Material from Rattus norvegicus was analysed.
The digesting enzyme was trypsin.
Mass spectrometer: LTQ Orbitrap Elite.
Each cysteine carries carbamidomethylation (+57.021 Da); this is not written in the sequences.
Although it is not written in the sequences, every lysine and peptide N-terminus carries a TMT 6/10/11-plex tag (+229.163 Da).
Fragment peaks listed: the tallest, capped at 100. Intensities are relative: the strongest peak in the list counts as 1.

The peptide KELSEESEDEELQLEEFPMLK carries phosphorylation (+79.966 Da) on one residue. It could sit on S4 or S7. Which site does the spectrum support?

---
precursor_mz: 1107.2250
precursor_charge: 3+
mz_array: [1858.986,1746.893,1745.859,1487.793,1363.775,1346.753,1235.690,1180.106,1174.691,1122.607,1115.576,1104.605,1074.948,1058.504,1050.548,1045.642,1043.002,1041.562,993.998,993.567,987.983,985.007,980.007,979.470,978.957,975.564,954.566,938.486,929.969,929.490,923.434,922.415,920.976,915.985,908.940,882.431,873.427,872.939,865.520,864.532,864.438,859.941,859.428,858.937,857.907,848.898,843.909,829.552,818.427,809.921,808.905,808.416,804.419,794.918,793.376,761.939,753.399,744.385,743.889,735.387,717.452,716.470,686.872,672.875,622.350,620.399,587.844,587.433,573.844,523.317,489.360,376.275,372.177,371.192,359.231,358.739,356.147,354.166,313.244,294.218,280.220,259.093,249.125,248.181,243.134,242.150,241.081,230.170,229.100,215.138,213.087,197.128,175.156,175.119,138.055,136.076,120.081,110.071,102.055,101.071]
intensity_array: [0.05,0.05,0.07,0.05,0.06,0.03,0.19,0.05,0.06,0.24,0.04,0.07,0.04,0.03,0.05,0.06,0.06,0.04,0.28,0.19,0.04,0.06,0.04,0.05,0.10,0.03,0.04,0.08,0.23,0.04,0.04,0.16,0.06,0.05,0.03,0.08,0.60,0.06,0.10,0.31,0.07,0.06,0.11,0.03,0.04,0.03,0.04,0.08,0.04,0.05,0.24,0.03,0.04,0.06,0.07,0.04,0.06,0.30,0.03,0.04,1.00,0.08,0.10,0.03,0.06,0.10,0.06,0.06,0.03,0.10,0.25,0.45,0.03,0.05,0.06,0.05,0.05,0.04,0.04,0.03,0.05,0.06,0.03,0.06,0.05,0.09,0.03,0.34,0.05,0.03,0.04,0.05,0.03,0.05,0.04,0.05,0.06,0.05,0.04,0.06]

The site turns out to be S7: KELSEES[+79.9663]EDEELQLEEFPMLK. Take b5^2 at 523.317, b6^2 at 587.844 and b5 at 1045.642: this evidence fits S7 and not S4.

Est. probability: 99%
Peak labels: 101.071: imm. Q | 102.055: imm. E | 120.081: imm. F | 215.138: int(EL-CO) | 229.100: int(PM) | 230.170: cleaved tag | 241.081: int(EE-H2O) | 242.150: int(LQ) | 243.134: int(EL) | 259.093: int(EE) | 294.218: b1^2 | 354.166: int(EEL-H2O) | 358.739: b2^2 | 359.231: y4^2 | 371.192: int(ELQ) | 372.177: int(EEL) | 376.275: y1 | 489.360: y2 | 523.317: b5^2 | 587.433: b1 | 587.844: b6^2 | 620.399: y3 | 622.350: b7-H3PO4^2 | 686.872: b8-H3PO4^2 | 716.470: b2 | 717.452: y4 | 744.385: b9-H3PO4^2 | 793.376: b9^2 | 794.918: y11-NH3^2 | 808.905: b10-H3PO4^2 | 829.552: b3 | 848.898: b10-H2O^2 | 857.907: b10^2 | 864.532: y5 | 873.427: b11-H3PO4^2 | 922.415: b11^2 | 929.969: b12-H3PO4^2 | 975.564: y6-H2O | 978.957: b12^2 | 993.567: y6 | 993.998: b13-H3PO4^2 | 1043.002: b13^2 | 1045.642: b5 | 1050.548: b14-H3PO4^2 | 1104.605: y7-H2O | 1122.607: y7 | 1235.690: y8 | 1745.859: b11-H3PO4